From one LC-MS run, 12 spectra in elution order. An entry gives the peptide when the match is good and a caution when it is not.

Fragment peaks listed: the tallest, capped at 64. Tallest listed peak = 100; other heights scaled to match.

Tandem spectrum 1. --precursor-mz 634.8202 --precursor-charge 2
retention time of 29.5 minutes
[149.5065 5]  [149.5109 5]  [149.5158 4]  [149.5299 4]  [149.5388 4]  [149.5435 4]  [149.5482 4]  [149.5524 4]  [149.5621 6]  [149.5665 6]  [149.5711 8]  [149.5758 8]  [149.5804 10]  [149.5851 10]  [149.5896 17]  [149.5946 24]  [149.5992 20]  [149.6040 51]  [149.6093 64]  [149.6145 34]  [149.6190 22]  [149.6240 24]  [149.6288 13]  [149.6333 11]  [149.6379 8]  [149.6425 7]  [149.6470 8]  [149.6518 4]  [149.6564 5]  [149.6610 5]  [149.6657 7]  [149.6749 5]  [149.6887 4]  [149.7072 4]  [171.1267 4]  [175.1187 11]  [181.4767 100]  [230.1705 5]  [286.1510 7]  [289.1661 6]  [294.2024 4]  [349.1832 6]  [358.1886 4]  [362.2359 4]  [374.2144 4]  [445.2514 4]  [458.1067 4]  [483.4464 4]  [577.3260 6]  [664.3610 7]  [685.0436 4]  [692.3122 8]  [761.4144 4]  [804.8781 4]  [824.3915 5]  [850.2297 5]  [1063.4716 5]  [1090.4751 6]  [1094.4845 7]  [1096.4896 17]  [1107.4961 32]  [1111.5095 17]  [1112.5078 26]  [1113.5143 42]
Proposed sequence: (+304.21)-GGGTSC(+57.02)AAQR, probability 0.80
Precursor neutral mass: 1267.626 Da
Ions assigned: 175.1187 is y1, 692.3122 is y6, 664.3610 is b5, 286.1510 is y2-NH3, 577.3260 is b4, 824.3915 is b6, 374.2144 is y3, 445.2514 is y4, 362.2359 is b1

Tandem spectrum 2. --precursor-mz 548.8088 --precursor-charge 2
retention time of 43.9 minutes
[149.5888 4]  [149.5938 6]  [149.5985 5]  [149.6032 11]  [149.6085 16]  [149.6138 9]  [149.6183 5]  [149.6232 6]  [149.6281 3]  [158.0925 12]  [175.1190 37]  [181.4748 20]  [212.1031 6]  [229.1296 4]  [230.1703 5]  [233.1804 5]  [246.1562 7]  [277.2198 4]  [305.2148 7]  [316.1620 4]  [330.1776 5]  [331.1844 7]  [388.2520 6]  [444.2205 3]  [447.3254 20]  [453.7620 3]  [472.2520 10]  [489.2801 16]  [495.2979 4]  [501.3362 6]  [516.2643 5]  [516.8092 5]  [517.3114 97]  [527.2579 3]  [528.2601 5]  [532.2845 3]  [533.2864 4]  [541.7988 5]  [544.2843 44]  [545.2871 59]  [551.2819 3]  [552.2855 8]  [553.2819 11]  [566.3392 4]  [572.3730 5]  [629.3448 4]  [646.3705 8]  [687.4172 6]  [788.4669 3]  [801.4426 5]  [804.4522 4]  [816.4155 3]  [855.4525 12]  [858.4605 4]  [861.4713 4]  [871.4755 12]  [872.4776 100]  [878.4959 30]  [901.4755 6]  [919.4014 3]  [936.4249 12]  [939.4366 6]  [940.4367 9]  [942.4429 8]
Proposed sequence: (+304.21)-M(+15.99)IANTAR, probability 0.90
Mods: a TMTpro tag on the N-terminus and oxidation on M1 | Explained intensity: 12% | Bonds covered: 3 of 6 | Precursor neutral mass: 1095.603 Da
Ions assigned: 175.1190 is y1, 158.0925 is y1-NH3, 246.1562 is y2, 305.2148 is intact tag, 501.3362 is b2-CH4SO, 330.1776 is y3-NH3, 572.3730 is b3-CH4SO, 516.8092 is precursor-CH4SO(2+), 229.1296 is y2-NH3, 444.2205 is y4-NH3, 532.2845 is y5

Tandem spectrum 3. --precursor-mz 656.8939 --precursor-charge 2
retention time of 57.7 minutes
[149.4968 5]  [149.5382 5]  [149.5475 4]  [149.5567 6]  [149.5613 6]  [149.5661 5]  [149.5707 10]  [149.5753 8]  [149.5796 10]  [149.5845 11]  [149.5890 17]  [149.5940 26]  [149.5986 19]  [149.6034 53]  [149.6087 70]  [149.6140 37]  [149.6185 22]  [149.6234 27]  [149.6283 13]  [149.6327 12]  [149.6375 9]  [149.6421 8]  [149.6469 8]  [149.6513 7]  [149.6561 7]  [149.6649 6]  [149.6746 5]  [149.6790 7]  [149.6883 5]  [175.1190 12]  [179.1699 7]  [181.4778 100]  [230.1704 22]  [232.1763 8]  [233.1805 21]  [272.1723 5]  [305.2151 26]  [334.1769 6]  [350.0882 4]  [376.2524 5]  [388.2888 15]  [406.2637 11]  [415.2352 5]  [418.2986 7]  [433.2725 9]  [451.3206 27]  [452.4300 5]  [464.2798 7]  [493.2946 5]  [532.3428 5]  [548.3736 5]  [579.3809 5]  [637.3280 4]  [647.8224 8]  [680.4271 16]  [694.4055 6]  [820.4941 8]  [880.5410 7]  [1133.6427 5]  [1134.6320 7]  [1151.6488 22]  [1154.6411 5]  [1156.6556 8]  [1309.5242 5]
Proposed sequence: no reliable match
Precursor neutral mass: 1311.773 Da

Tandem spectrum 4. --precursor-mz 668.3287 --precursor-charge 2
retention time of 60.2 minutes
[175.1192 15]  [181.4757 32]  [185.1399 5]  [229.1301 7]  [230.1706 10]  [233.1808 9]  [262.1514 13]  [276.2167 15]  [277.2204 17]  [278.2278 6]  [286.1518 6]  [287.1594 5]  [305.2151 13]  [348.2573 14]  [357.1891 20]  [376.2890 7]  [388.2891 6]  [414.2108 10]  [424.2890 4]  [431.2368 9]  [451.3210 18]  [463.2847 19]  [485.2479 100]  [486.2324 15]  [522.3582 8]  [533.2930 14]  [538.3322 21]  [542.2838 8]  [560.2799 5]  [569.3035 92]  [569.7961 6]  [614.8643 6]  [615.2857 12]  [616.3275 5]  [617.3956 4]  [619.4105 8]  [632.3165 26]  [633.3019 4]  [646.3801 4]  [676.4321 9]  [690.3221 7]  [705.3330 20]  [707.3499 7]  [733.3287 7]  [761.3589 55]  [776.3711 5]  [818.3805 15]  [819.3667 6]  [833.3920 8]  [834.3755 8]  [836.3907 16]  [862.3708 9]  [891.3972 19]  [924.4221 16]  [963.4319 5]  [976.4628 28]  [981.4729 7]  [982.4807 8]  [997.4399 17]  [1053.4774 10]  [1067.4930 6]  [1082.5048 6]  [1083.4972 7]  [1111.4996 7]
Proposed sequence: no peptide assigned
Precursor neutral mass: 1334.643 Da

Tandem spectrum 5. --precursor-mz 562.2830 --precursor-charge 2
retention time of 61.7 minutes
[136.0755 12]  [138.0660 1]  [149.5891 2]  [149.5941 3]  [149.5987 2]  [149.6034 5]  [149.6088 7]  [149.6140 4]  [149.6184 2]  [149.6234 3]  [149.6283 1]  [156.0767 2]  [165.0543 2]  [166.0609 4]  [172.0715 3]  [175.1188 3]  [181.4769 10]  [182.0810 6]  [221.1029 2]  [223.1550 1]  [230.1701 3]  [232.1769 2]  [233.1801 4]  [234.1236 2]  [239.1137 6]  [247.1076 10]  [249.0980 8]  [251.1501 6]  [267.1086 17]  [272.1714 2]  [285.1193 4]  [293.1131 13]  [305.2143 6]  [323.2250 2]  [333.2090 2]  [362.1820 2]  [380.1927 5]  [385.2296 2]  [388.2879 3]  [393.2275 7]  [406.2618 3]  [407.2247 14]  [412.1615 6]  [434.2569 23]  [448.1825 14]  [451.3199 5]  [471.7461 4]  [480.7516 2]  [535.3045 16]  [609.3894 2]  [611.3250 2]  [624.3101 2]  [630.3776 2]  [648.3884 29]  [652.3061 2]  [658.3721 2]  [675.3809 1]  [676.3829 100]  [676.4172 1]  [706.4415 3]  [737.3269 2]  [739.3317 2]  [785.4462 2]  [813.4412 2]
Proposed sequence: no reliable match
Precursor neutral mass: 1122.551 Da

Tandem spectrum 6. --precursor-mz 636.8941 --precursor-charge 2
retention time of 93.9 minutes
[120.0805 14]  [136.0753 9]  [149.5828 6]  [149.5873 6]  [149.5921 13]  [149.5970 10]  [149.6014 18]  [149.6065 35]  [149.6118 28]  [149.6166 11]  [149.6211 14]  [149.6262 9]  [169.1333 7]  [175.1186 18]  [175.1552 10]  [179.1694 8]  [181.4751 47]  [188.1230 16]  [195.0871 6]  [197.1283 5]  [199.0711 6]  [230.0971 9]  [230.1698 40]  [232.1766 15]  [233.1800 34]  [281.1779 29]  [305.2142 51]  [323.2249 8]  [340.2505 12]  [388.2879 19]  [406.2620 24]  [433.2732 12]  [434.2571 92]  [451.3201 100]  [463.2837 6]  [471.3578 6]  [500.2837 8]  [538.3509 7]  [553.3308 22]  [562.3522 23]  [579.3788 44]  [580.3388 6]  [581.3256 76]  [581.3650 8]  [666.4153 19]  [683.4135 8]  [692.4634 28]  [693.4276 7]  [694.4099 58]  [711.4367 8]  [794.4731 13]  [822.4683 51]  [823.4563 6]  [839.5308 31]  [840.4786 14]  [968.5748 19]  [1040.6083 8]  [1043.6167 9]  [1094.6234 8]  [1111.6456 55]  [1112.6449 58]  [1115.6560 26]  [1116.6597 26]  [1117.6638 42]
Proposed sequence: not identified
Precursor neutral mass: 1271.774 Da

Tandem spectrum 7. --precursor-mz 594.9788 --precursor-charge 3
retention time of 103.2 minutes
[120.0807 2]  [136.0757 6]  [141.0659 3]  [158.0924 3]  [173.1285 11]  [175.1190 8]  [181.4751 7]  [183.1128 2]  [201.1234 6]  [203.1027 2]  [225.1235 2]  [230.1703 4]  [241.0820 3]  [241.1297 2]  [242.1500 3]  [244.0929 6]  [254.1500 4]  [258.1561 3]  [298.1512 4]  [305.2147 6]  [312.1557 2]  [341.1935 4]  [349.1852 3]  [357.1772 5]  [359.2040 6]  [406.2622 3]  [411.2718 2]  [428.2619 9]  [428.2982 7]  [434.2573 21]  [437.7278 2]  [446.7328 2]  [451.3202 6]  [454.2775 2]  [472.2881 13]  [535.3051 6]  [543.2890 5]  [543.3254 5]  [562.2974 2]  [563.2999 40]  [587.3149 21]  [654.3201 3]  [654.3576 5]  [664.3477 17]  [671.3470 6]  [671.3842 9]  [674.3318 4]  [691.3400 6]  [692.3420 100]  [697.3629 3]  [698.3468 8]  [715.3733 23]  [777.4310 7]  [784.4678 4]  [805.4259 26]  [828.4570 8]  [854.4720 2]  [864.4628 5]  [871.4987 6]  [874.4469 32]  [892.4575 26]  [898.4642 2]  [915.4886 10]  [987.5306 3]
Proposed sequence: no peptide assigned
Precursor neutral mass: 1781.915 Da

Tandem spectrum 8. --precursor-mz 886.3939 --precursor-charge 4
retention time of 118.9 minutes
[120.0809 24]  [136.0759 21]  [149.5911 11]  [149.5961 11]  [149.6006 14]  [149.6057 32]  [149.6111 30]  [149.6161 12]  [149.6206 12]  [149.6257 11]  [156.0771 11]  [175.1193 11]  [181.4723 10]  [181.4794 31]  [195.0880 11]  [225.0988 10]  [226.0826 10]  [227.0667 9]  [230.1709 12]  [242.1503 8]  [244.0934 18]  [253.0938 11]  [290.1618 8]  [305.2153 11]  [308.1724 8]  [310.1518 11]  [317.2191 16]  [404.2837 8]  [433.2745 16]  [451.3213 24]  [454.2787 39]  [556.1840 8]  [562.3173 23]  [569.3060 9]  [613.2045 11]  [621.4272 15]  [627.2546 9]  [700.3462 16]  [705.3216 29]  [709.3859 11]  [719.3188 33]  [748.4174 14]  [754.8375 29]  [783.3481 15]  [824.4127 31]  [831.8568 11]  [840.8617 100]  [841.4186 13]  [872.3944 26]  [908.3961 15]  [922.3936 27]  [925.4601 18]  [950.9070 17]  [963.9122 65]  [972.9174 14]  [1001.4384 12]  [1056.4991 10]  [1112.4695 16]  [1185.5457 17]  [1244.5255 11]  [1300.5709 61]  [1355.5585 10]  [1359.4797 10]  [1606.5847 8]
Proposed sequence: no peptide assigned
Precursor neutral mass: 3541.546 Da

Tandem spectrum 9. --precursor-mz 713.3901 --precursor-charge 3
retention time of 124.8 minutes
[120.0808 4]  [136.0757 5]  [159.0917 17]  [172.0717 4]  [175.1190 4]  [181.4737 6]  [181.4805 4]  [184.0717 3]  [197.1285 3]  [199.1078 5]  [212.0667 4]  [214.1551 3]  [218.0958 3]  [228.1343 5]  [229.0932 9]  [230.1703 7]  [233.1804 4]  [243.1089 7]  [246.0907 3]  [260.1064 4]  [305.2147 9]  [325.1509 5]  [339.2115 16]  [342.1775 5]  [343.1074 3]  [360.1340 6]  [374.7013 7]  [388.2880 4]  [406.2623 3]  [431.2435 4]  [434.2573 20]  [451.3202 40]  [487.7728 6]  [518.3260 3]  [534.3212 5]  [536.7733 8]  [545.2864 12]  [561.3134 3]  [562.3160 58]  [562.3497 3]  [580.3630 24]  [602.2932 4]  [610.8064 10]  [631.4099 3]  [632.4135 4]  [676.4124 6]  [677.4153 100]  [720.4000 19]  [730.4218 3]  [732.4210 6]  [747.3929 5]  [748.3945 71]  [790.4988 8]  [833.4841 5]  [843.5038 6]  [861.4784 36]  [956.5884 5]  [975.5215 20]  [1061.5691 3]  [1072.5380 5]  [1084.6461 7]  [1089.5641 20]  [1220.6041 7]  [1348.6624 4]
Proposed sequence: (+304.21)-EQWLNNMQIPEK(+304.21), probability 0.99
Mods: a TMTpro tag on the N-terminus and a TMTpro tag on K12 | Explained intensity: 76% | Bonds covered: 11 of 11 | Precursor neutral mass: 2137.148 Da
Ions assigned: 677.4153 is y3, 748.3945 is b3, 562.3160 is b2, 451.3202 is y1, 861.4784 is b4, 580.3630 is y2, 434.2573 is b1, 1089.5641 is b6, 975.5215 is b5, 720.4000 is a3, 159.0917 is imm. W, 339.2115 is y3(2+), 545.2864 is b2-NH3, 305.2147 is intact tag, 229.0932 is int NN, 790.4988 is y4, 1220.6041 is b7, 360.1340 is int NNM, 833.4841 is a4, 534.3212 is a2, 342.1775 is int LNN, 228.1343 is int LN, 1072.5380 is b6-NH3, 260.1064 is int MQ, 1348.6624 is b8, 562.3497 is y2-H2O, 218.0958 is int NM-CO, 1061.5691 is a6, 406.2623 is a1, 246.0907 is int NM

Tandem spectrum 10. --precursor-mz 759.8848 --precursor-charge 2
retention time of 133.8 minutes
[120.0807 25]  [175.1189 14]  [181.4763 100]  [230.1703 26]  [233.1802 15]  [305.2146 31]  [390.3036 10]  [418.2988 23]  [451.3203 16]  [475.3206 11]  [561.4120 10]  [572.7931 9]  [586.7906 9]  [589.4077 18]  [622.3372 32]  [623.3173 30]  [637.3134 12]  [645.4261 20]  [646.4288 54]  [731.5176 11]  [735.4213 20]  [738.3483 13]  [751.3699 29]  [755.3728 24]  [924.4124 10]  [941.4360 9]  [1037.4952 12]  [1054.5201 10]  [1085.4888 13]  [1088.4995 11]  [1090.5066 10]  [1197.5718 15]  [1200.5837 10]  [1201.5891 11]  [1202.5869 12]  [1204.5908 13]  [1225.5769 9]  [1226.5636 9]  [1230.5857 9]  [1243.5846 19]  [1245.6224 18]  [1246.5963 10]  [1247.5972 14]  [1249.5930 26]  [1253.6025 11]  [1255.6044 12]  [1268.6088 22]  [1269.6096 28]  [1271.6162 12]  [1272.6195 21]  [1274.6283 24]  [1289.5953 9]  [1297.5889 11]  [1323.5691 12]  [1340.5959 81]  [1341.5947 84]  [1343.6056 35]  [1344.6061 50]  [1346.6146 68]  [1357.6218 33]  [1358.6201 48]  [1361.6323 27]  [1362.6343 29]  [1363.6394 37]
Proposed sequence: not identified
Precursor neutral mass: 1517.755 Da

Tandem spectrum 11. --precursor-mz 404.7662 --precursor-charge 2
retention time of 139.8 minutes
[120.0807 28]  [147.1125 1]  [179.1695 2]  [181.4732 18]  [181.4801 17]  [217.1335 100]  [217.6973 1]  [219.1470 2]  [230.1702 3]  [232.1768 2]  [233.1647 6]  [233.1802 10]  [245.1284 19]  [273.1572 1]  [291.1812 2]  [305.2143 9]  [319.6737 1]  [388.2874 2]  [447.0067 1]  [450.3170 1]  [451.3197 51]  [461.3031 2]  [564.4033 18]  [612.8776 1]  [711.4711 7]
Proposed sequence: not identified
Precursor neutral mass: 807.518 Da

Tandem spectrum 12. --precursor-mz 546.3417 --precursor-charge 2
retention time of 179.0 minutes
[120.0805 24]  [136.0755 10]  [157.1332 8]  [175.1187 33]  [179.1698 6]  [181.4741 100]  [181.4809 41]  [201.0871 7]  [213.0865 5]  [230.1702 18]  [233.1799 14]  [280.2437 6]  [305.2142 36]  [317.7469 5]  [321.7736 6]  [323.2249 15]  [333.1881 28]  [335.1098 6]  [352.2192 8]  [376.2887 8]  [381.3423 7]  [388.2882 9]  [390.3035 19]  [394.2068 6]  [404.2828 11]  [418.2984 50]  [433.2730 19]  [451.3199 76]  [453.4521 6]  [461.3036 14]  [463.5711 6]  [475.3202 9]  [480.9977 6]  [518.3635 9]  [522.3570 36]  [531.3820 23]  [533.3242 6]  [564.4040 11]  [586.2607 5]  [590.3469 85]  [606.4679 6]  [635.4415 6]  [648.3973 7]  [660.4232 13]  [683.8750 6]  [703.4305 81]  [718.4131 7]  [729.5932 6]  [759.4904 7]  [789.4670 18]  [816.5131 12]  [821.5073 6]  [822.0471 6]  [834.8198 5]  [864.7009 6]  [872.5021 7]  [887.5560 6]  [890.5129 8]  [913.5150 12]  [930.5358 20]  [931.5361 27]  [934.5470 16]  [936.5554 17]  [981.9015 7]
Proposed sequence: not identified
Precursor neutral mass: 1090.669 Da

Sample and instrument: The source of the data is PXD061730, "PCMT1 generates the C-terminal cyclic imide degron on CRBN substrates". Organisms in this study: Homo sapiens and Mus musculus. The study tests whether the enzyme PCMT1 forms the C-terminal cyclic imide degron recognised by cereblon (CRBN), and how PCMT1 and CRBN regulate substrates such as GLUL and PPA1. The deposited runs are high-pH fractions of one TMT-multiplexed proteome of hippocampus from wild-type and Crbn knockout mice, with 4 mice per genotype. Peptides were generated by digestion with trypsin. Peptides were fragmented with HCD and the spectra were recorded on Orbitrap Eclipse.